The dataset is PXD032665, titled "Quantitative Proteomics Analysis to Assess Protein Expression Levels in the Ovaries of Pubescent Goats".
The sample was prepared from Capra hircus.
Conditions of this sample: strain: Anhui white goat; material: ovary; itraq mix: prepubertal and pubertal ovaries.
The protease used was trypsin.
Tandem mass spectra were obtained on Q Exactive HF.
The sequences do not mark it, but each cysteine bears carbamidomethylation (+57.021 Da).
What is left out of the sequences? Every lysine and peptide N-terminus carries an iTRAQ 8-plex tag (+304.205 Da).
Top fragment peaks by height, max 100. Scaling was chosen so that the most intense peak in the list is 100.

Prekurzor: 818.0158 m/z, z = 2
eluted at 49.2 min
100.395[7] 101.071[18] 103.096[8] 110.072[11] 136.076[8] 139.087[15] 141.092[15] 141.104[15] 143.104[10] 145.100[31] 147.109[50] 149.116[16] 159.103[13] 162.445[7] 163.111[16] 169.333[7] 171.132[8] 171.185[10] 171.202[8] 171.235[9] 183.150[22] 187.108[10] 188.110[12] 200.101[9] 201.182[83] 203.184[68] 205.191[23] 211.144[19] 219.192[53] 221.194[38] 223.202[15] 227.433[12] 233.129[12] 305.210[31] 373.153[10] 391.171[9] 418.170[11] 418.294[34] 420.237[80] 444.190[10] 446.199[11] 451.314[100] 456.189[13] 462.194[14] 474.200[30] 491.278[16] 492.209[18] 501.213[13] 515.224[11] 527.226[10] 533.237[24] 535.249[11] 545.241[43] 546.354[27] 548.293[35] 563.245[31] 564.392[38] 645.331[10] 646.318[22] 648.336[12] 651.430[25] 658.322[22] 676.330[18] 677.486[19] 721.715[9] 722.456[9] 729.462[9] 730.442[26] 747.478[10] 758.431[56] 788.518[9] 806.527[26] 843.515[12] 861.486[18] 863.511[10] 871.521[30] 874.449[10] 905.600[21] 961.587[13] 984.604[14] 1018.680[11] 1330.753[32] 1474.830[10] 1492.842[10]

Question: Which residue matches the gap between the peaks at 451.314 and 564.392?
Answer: The two peaks differ by 113.078; this matches leucine or isoleucine (L/I), residue mass 113.084.

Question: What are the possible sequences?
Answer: DAGPLLISLK
Chance of being right: 99%

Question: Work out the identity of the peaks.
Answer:
305.21 → tag ion
420.24 → b1
451.31 → y1
491.28 → b2
548.29 → b3
564.39 → y2
651.43 → y3
747.48 → y4-NH3
758.43 → b5
843.52 → a6
871.52 → b6
984.60 → b7

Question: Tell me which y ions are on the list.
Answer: y1, y2 and y3.

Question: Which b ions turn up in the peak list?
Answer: b1, b2, b3, b5, b6 and b7.

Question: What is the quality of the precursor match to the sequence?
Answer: Theory gives m/z 818.0187; the error is then -3.5 ppm.